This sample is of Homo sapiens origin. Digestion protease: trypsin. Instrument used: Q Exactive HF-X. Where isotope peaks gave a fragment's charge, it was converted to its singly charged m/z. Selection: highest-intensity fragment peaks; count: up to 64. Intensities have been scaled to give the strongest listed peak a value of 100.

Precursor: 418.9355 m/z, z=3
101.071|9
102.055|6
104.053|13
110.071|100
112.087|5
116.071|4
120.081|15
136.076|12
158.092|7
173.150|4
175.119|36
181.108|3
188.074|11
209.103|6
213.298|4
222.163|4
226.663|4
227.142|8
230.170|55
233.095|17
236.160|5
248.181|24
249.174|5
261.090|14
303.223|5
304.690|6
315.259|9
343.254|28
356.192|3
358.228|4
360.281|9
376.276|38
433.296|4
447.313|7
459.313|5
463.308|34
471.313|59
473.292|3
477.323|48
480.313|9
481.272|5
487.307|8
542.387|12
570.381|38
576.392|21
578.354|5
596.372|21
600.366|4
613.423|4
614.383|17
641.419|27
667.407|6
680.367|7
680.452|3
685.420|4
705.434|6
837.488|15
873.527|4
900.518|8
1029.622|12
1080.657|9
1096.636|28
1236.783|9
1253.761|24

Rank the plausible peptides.
[TMT6plex]-LQVAHTK[TMT6plex]
Estimated confidence: almost certain, 99%

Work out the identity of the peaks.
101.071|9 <Imm-Q>
102.055|6 <unassigned>
104.053|13 <unassigned>
110.071|100 <Imm-H>
112.087|5 <unassigned>
116.071|4 <unassigned>
120.081|15 <unassigned>
136.076|12 <unassigned>
158.092|7 <unassigned>
173.150|4 <unassigned>
175.119|36 <unassigned>
181.108|3 <internal AH-CO>
188.074|11 <unassigned>
209.103|6 <internal AH>
213.298|4 <unassigned>
222.163|4 <unassigned>
226.663|4 <unassigned>
227.142|8 <unassigned>
230.170|55 <intact tag>
233.095|17 <unassigned>
236.160|5 <unassigned>
248.181|24 <unassigned>
249.174|5 <unassigned>
261.090|14 <unassigned>
303.223|5 <unassigned>
304.690|6 <unassigned>
315.259|9 <a1>
343.254|28 <b1>
356.192|3 <unassigned>
358.228|4 <unassigned>
360.281|9 <unassigned>
376.276|38 <y1>
433.296|4 <unassigned>
447.313|7 <unassigned>
459.313|5 <y2-H2O>
463.308|34 <unassigned>
471.313|59 <b2>
473.292|3 <unassigned>
477.323|48 <y2>
480.313|9 <unassigned>
481.272|5 <unassigned>
487.307|8 <unassigned>
542.387|12 <a3>
570.381|38 <b3>
576.392|21 <unassigned>
578.354|5 <unassigned>
596.372|21 <y3-H2O>
600.366|4 <unassigned>
613.423|4 <a4>
614.383|17 <y3>
641.419|27 <b4>
667.407|6 <y4-H2O>
680.367|7 <unassigned>
680.452|3 <unassigned>
685.420|4 <y4>
705.434|6 <unassigned>
837.488|15 <unassigned>
873.527|4 <unassigned>
900.518|8 <unassigned>
1029.622|12 <unassigned>
1080.657|9 <unassigned>
1096.636|28 <unassigned>
1236.783|9 <unassigned>
1253.761|24 <unassigned>

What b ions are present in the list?
b1, b2, b3 and b4.

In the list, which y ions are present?
y1, y2, y3 and y4.

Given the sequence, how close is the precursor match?
The computed m/z is 418.9360; the error is therefore -1.2 ppm.